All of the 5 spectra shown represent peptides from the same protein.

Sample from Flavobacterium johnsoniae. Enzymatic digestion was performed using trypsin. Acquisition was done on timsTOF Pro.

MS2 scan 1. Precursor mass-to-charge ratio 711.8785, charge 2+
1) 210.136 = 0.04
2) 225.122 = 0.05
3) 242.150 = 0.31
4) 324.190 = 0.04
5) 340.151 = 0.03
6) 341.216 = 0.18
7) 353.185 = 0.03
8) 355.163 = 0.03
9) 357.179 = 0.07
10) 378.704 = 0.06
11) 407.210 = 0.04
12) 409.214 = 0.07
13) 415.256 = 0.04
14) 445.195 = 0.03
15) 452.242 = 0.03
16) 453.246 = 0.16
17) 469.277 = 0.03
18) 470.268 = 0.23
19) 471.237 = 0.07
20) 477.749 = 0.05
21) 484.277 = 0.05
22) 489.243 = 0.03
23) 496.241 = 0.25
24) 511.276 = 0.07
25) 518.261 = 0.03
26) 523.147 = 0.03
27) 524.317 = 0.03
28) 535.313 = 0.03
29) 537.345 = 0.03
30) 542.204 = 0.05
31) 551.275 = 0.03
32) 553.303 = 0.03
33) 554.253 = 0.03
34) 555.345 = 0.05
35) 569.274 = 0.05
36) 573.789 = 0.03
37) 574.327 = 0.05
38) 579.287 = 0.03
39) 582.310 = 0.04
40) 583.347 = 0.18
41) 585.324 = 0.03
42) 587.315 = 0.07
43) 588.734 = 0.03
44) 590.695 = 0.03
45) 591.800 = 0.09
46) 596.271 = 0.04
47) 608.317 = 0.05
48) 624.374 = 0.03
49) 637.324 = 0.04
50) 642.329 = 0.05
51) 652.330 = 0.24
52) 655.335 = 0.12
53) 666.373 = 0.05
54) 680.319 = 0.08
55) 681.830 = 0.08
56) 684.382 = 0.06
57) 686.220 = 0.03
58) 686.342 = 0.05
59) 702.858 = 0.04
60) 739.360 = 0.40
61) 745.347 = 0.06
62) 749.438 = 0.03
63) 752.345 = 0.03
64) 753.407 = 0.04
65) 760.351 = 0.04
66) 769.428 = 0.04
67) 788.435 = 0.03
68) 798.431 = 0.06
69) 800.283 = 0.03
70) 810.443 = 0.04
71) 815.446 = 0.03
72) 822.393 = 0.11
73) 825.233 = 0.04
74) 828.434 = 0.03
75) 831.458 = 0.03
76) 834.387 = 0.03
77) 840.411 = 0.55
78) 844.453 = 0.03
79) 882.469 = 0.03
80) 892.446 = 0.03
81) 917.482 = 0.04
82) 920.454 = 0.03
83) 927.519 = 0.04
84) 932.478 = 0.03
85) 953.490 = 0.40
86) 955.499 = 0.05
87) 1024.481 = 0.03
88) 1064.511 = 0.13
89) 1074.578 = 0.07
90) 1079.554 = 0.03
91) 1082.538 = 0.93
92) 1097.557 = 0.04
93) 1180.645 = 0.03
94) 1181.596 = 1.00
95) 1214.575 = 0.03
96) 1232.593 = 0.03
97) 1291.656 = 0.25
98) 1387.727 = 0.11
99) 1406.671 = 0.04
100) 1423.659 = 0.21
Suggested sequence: LQVELTSGVSFDK
Posterior probability: 99%
Marked peaks: 409.214: y3, 496.241: y4, 652.330: y6, 739.360: y7, 840.411: y8, 953.490: y9, 1082.538: y10, 1181.596: y11, 655.335: y12^2, 242.150: b2, 341.216: b3, 470.268: b4, 583.347: b5, 684.382: b6, 828.434: b8, 927.519: b9, 822.393: y8-H2O, 1064.511: y10-H2O, 582.310: y11-H2O^2, 1291.656: y12-H2O, 225.122: b2-NH3, 324.190: b3-NH3, 452.242: b4-H2O, 666.373: b6-H2O, 753.407: b7-H2O, 810.443: b8-H2O, 357.179: internal QVE

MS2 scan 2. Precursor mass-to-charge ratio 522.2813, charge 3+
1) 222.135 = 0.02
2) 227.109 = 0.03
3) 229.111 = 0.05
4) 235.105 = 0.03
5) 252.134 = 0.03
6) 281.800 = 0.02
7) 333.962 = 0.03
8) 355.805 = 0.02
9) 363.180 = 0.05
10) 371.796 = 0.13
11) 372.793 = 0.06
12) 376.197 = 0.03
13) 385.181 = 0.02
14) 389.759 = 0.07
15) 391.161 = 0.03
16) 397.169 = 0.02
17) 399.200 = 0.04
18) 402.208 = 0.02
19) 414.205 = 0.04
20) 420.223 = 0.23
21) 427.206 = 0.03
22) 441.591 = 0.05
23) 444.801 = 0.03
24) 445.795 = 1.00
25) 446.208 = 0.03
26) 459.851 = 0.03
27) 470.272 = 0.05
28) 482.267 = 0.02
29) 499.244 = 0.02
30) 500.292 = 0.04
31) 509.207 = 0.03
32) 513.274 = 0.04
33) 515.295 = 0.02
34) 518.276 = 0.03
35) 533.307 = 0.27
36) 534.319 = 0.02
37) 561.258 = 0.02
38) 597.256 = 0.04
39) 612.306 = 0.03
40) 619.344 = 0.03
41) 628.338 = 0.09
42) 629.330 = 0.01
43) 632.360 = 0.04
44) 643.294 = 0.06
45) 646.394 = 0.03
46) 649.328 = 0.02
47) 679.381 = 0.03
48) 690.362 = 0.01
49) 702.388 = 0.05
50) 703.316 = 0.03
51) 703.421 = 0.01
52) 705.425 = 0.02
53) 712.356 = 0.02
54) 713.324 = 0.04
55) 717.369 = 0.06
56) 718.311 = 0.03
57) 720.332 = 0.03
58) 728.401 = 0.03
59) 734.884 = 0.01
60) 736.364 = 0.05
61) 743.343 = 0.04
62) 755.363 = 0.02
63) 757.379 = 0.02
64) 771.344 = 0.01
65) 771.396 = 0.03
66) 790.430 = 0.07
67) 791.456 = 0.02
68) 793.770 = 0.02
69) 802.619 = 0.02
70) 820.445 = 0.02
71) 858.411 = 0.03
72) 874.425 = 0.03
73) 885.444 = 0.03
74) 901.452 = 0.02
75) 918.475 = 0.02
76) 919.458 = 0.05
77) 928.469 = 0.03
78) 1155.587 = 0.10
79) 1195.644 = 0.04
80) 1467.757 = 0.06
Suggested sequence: LANDLTFSGILGTSR
Posterior probability: 99%
Marked peaks: 420.223: y4, 533.307: y5, 646.394: y6, 703.421: y7, 790.430: y8, 414.205: b4, 628.338: b6, 919.458: b9, 402.208: y4-H2O, 515.295: y5-H2O, 717.369: y14-H2O^2, 397.169: b4-NH3, 757.379: b7-H2O, 901.452: b9-H2O

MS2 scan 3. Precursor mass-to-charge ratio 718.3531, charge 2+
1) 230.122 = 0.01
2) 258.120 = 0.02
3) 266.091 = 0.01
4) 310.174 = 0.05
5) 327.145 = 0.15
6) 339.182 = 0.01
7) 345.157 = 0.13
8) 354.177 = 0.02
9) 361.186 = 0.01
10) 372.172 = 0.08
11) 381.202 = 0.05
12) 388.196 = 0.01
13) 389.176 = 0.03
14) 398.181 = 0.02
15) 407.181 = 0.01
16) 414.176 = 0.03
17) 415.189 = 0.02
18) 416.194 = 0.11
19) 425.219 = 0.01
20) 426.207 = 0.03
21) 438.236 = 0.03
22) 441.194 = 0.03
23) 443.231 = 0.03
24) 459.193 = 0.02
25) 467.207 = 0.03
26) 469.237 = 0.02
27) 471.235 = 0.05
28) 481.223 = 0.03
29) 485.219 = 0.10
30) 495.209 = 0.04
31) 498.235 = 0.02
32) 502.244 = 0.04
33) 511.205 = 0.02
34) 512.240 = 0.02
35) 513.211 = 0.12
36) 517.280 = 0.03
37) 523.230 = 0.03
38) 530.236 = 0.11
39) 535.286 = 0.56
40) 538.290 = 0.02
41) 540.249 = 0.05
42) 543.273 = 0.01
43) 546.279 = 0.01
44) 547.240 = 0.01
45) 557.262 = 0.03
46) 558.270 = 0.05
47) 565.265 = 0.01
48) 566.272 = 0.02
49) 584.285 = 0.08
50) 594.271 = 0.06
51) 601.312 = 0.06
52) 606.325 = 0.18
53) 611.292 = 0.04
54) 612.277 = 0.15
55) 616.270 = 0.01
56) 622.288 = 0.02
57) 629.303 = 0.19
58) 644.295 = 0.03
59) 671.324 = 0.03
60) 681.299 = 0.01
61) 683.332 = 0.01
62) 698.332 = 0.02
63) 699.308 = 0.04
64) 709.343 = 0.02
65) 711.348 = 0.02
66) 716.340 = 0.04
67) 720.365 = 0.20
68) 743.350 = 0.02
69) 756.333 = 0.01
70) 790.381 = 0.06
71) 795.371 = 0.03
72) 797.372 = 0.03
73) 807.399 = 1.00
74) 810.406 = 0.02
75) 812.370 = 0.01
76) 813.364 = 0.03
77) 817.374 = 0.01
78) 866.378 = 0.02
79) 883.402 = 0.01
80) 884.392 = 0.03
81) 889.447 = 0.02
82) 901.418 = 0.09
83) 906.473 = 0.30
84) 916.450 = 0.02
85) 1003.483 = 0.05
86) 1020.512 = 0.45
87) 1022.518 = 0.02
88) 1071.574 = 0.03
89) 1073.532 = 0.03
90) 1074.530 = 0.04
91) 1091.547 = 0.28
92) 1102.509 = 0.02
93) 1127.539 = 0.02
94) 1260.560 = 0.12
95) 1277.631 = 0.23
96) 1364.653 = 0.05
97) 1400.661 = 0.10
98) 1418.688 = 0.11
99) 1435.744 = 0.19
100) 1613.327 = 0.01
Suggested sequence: ASWANVSNAPGAYK
Posterior probability: 99%
Marked peaks: 310.174: y2, 438.236: y4, 535.286: y5, 606.325: y6, 720.365: y7, 807.399: y8, 906.473: y9, 1020.512: y10, 1091.547: y11, 546.279: y11^2, 1277.631: y12, 1364.653: y13, 345.157: b3, 416.194: b4, 530.236: b5, 629.303: b6, 716.340: b7, 901.418: b9, 790.381: y8-NH3, 889.447: y9-NH3, 1003.483: y10-NH3, 502.244: y10-NH3^2, 1073.532: y11-H2O, 1074.530: y11-NH3, 327.145: b3-H2O, 398.181: b4-H2O, 513.211: b5-NH3, 611.292: b6-H2O, 612.277: b6-NH3, 698.332: b7-H2O, 699.308: b7-NH3, 812.370: b8-H2O, 813.364: b8-NH3, 883.402: b9-H2O, 884.392: b9-NH3, 388.196: a4, 601.312: a6, 709.343: precursor-H2O^2, 471.235: internal WANV

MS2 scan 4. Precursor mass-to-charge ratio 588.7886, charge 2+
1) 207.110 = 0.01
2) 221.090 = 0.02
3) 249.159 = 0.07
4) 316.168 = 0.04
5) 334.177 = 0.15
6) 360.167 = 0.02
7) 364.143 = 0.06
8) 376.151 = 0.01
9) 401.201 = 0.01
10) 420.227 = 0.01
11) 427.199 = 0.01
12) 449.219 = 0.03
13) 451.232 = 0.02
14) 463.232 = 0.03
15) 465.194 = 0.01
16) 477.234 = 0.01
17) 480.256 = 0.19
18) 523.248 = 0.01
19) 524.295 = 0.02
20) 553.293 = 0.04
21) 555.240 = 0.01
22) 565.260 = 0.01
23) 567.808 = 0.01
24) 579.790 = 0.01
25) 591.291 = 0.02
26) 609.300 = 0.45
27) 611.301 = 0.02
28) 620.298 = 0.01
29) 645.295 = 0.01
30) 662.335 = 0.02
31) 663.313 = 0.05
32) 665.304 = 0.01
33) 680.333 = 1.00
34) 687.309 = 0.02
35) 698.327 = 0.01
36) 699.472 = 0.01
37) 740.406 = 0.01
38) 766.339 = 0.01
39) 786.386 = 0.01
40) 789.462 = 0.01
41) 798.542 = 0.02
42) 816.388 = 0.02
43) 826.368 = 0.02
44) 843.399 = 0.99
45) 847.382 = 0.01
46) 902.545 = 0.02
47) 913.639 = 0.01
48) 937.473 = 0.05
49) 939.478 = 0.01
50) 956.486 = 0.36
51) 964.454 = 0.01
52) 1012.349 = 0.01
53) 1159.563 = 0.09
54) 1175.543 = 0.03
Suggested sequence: GYLYAEFTGR
Posterior probability: 99%
Marked peaks: 480.256: y4, 609.300: y5, 680.333: y6, 843.399: y7, 956.486: y8, 221.090: b2, 334.177: b3, 463.232: y4-NH3, 591.291: y5-H2O, 662.335: y6-H2O, 663.313: y6-NH3, 316.168: b3-H2O, 826.368: b7-H2O, 579.790: precursor-H2O^2, 477.234: internal LYAE

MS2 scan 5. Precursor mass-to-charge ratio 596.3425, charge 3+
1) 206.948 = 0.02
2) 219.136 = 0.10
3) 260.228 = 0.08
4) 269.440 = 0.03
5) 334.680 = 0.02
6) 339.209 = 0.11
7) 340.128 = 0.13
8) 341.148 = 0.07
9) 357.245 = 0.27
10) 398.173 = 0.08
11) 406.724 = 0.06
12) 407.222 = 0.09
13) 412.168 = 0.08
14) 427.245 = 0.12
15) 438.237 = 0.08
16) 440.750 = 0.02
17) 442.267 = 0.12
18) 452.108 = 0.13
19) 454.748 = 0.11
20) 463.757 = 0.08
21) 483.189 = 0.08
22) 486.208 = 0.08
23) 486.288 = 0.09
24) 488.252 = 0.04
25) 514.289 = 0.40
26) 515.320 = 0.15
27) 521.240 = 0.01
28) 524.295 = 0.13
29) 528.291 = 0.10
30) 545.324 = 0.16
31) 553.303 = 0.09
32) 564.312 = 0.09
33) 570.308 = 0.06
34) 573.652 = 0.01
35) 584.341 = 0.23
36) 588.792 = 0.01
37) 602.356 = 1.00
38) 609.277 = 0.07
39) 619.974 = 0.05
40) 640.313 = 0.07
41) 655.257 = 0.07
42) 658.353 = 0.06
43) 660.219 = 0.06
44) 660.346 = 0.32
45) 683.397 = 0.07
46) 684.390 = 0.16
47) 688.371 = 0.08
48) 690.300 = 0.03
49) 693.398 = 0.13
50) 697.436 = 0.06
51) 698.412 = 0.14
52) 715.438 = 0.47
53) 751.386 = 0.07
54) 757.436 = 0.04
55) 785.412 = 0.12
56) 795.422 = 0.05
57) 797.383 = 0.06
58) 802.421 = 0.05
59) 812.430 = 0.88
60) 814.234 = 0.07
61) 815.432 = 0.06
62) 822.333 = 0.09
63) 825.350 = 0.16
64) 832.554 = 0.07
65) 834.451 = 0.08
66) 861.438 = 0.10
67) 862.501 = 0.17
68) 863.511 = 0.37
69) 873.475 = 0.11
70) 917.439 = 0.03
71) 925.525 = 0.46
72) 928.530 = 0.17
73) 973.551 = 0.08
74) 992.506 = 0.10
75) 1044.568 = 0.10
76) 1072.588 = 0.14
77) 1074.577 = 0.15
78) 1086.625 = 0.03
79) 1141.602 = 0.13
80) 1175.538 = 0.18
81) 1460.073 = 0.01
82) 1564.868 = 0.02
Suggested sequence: LRNEGIEIFLSGTPIK
Posterior probability: 99%
Marked peaks: 357.245: y3, 515.320: y5, 602.356: y6, 715.438: y7, 862.501: y8, 570.308: b5, 683.397: b6, 812.430: b7, 406.724: b7^2, 925.525: b8, 1072.588: b9, 584.341: y6-H2O, 697.436: y7-H2O, 698.412: y7-NH3, 1086.625: y10-H2O, 693.398: y13-H2O^2, 795.422: b7-NH3, 454.748: b8-NH3^2, 528.291: b9-NH3^2

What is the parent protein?
TonB-linked outer membrane protein, SusC/RagA family (SAMN05444388_10231, A0A1M5IDF3).

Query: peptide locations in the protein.
LQVELTSGVSFDK (250-262), LANDLTFSGILGTSR (539-553), GYLYAEFTGR (607-616), ASWANVSNAPGAYK (656-669), LRNEGIEIFLSGTPIK (755-770).

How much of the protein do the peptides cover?
6% of the protein: 68 of 1058 residues.